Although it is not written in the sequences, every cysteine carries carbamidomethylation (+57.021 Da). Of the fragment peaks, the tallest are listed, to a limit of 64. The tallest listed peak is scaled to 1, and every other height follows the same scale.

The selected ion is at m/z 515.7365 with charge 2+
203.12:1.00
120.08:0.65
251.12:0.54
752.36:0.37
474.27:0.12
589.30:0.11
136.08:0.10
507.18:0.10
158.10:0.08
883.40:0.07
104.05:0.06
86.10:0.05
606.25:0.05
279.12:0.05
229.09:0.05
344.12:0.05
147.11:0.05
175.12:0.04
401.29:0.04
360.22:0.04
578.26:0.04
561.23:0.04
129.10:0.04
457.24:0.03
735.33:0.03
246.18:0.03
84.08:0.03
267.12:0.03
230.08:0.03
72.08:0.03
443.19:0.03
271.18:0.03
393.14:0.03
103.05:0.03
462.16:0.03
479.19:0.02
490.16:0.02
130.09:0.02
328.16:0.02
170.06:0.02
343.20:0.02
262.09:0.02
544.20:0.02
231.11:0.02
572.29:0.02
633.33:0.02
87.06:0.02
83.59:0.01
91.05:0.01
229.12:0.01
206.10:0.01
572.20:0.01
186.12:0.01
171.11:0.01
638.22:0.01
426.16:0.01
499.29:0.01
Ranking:
- FMYDNNVK	secure
Molecular formula: C46H67N11O14S | Theoretical neutral mass: 1029.4590 Da | Matched intensity: 58% | Bonds covered: 6 of 7 | Organism: Segatella baroniae | Precursor neutral mass: 1029.458 Da | Residues whose order the peaks leave open: Y3-D4
Identified fragments: 147.11 y(1) | 246.18 y(2) | 360.22 y(3) | 474.27 y(4) | 752.36 y(6) | 883.40 y(7) | 279.12 b(2) | 129.10 y(1)-H2O | 130.09 y(1)-NH3 | 343.20 y(3)-NH3 | 457.24 y(4)-NH3 | 735.33 y(6)-NH3 | 251.12 a(2) | 229.09 int NN | 230.08 int DN | 328.16 int NNV | 344.12 int DNN | 393.14 int YDN | 443.19 int DNNV | 507.18 int YDNN | 72.08 Imm-V | 84.08 Imm-K-NH3 | 87.06 Imm-N | 104.05 Imm-M | 120.08 Imm-F | 136.08 Imm-Y

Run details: Sample species: Segatella baroniae B14. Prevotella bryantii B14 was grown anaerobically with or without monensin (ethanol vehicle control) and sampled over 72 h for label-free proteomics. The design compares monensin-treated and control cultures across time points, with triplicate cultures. Conditions of this sample: strain: B14; material: cells; medium: M2-B. Digestion protease: trypsin. Spectra were recorded on Q Exactive HF using HCD fragmentation.